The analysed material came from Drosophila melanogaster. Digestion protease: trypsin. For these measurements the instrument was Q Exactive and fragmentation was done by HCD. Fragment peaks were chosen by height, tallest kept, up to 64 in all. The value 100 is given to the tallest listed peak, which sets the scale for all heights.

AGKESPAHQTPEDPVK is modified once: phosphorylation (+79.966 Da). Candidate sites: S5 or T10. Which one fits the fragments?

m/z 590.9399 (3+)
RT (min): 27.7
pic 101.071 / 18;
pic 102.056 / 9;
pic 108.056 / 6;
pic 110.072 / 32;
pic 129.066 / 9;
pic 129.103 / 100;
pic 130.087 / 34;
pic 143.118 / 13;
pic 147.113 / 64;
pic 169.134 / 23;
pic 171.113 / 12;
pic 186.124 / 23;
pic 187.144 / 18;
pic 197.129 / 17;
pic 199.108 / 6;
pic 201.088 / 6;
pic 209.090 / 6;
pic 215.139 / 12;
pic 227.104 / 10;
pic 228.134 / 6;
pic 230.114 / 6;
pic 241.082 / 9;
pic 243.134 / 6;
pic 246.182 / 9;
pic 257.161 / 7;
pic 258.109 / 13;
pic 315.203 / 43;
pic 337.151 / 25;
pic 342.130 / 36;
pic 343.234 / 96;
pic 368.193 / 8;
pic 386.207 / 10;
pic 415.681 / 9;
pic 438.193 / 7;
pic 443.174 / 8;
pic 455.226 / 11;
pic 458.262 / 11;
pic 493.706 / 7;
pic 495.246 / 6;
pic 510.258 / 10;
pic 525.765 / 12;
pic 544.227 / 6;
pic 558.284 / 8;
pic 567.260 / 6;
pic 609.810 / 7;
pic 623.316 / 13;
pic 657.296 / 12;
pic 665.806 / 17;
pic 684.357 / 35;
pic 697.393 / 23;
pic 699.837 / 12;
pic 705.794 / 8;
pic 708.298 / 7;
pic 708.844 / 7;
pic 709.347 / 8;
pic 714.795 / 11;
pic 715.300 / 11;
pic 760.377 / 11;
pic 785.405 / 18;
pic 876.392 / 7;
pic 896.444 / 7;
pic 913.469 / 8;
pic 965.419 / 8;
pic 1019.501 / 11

Fits S5, not T10: y9(2+) at 525.765, y7 at 785.405 and y8 at 913.469. Result: site S5, AGKES(ph)PAHQTPEDPVK.

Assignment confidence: very strong, 98%
Peaks accounted for: 101.07 (a2); 102.06 (immonium E); 110.07 (immonium H); 129.07 (b2); 129.10 (y1-18); 130.09 (y1-17); 147.11 (y1); 169.13 (int(PV-28)); 171.11 (int(TP-28)); 186.12 (int(GK)); 197.13 (int(PV)); 199.11 (int(TP)); 209.09 (int(PE-18)); 227.10 (int(PE)); 230.11 (int(QT)); 246.18 (y2); 257.16 (b3); 342.13 (int(PED)); 343.23 (y3); 368.19 (b4-18); 386.21 (b4); 455.23 (b5-98); 458.26 (y4); 493.71 (b9(2+)); 495.25 (b10-98(2+)); 525.77 (y9(2+)); 558.28 (parent-98(3+)); 567.26 (y15(3+)); 609.81 (y11(2+)); 623.32 (b7-98); 665.81 (b13-98(2+)); 684.36 (y6); 705.79 (b13-18(2+)); 708.84 (y13-98(2+)); 709.35 (y13-98(2+) isotope); 714.80 (b13(2+)); 715.30 (b13(2+) isotope); 760.38 (b8-98); 785.41 (y7); 896.44 (y8-17); 913.47 (y8)